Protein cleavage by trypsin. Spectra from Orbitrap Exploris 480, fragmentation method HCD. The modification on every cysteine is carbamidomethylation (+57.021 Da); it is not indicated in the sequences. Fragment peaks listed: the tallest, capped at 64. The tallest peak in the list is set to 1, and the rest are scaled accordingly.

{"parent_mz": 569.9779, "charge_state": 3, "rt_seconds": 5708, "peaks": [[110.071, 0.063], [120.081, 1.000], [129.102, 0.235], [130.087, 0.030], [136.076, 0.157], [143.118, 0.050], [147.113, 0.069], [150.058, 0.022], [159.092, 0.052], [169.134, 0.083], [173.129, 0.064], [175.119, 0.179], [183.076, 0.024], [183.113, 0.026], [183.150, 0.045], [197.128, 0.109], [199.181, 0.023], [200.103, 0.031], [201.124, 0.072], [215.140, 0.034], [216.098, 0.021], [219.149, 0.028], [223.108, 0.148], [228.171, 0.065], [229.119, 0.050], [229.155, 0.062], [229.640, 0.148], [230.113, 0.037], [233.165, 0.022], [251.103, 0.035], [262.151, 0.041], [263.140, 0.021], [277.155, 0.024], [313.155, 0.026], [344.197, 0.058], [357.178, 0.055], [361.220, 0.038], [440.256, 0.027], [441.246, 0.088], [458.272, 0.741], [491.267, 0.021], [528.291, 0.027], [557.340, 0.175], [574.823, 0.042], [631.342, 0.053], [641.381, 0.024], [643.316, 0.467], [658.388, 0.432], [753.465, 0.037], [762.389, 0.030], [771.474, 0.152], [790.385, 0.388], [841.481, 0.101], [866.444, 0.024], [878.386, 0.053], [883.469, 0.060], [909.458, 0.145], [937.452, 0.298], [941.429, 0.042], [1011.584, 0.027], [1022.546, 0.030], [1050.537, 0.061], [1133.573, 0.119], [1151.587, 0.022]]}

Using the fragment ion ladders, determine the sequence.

The precursor appears at m/z 569.9779 with charge 3+; its neutral mass is 1706.912 Da.

Series: y; read from: C-terminus; start: water plus a proton (19.018):
y1 175.119: +156.101 = R
y2 262.151: +87.032 = S
y3 361.220: +99.069 = V
y4 458.272: +97.052 = P
y5 557.340: +99.068 = V
y6 658.388: +101.048 = T
y7 771.474: +113.086 = L/I
Taking the last y ion from MH+ leaves 936.45 = a gap of unknown composition

With a proton (1.007) as the starting point, the b ladder from the N-terminus reads:
b(n) 528.291: +527.284 = a gap of unknown composition
b(n) 643.316: +115.025 = D
b(n) 790.385: +147.069 = F
b(n) 937.452: +147.067 = F
b(n) 1050.537: +113.085 = L/I
b(n) 1151.587: +101.050 = T

Partial sequence: [527.284 Da]DFFLTVPVSR. I and L are not distinguished.

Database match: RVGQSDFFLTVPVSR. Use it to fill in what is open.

527.284: RVGQS, 527.282 by calculation
Total: 1706.910 Da calculated, 1706.912 Da from the precursor.

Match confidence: 99%
Peak assignments:
120.081 b2-NH3++
458.272 y4+
643.316 b6+
658.388 y6+
790.385 b7+
937.452 b8+
175.119 y1+
557.340 y5+
771.474 y7+
229.640 y4++
909.458 a8+
1133.573 b10-H2O+
197.128 internal-VP
441.246 y4-NH3+
169.134 internal-VP-CO
201.124 internal-TV
173.129 internal-TV-CO
1050.537 b9+
344.197 y3-NH3+
262.151 y2+
361.220 y3+
753.465 y7-H2O+
215.140 internal-LT
1022.546 a9+
762.389 a7+
528.291 b5+
183.113 internal-TV-H2O
313.155 b6-H2O++
1151.587 b10+
216.098 internal-QS